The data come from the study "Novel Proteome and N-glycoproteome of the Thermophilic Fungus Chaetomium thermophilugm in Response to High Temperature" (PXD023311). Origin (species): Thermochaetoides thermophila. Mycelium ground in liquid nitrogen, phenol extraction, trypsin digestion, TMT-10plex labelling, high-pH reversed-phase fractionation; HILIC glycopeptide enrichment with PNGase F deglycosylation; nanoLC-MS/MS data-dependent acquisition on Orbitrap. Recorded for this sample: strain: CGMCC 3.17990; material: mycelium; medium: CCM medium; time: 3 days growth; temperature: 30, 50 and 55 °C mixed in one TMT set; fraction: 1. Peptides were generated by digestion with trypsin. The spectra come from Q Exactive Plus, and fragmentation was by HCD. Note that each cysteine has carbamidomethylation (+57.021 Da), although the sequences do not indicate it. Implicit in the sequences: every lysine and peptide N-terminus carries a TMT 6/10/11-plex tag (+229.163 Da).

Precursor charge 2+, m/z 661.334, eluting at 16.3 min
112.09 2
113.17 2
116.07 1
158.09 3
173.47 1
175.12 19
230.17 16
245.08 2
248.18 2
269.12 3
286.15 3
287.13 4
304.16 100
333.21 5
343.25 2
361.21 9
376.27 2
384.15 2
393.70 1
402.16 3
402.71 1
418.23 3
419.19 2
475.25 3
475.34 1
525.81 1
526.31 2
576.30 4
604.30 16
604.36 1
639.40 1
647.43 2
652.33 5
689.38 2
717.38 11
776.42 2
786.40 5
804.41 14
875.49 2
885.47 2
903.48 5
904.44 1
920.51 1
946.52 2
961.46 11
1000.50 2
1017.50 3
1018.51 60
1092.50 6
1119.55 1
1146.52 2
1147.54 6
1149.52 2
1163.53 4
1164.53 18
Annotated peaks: {"y1 +R": 175.12, "y2 +E": 304.16, "y3 +D": 419.19, "y8": 904.44, "y9 +G": 961.46, "b1 +M": 361.21, "b2 +G": 418.23, "b3 +G": 475.25, "b4 +E": 604.30, "b5 +L": 717.38, "b6 +S": 804.41, "b7 +V": 903.48, "b8 +D": 1018.51, "b9 +E": 1147.54, "y1-NH3": 158.09, "y2-H2O": 286.15, "y2-NH3": 287.13, "y3-NH3": 402.16, "b6-H2O": 786.40, "b7-H2O": 885.47, "b8-H2O": 1000.50, "a1": 333.21, "a4": 576.30, "a5": 689.38, "a6": 776.42, "a7": 875.49, "a9": 1119.55, "precursor-H2O 2+": 652.33, "internal DE": 245.08, "imm(R-NH3)": 112.09, "whole tag": 230.17}
Likeliest peptide: MGGELSVDER (firm)
Chemical formula: C51[13C]4H93N14[15N]O20S
Monoisotopic mass: 1320.6547 Da
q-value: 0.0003
Species: Chaetomium thermophilum
Measured neutral mass: 1320.653 Da